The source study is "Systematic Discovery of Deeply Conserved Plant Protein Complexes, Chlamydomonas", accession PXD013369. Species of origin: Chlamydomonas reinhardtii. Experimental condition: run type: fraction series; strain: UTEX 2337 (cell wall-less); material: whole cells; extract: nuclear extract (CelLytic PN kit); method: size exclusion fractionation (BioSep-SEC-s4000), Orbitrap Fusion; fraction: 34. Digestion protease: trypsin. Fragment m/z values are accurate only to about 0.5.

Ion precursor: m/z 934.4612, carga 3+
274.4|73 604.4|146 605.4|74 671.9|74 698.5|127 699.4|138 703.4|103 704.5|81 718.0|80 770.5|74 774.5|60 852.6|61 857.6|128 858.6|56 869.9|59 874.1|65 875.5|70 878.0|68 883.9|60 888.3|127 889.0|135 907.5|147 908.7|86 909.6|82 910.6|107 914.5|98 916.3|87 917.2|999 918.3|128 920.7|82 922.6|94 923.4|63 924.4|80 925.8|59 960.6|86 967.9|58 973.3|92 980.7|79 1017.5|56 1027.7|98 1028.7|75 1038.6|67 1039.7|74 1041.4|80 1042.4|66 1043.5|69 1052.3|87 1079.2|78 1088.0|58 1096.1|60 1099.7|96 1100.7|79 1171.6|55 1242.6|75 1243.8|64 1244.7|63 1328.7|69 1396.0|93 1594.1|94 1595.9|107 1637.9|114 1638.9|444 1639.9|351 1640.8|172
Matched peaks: 604.4 -> y5; 703.4 -> y6; 774.5 -> y7; 875.5 -> y8; 1038.6 -> y9; 1242.6 -> y11; 852.6 -> y15++; 888.3 -> y16++; 973.3 -> y18++; 1052.3 -> y20++; 1088.0 -> y21++; 699.4 -> b8; 770.5 -> b9; 1099.7 -> b23++; 914.5 -> y17-H2O++; 857.6 -> b10 or y8-H2O; 605.4 -> y5 isotope; 1243.8 -> y11 isotope
ID: SDAVAAIAASVAANDMTGFYTAVGTWLK (0.99)
Modified residues: none
Formula: C125H193N31O40S
Theoretical neutral mass: 2800.3742 Da
Precursor mass error: -4.4 ppm
Bonds covered: 12 of 27
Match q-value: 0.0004
Source protein: Uncharacterized protein (CHLRE_10g463370v5, A0A2K3DC16)
Taxon: Chlamydomonas reinhardtii
Neutral mass: 2800.362 Da
Order not shown by the fragments: S1-I7, V11-A12, N14-T17, G18-F19, G24-K28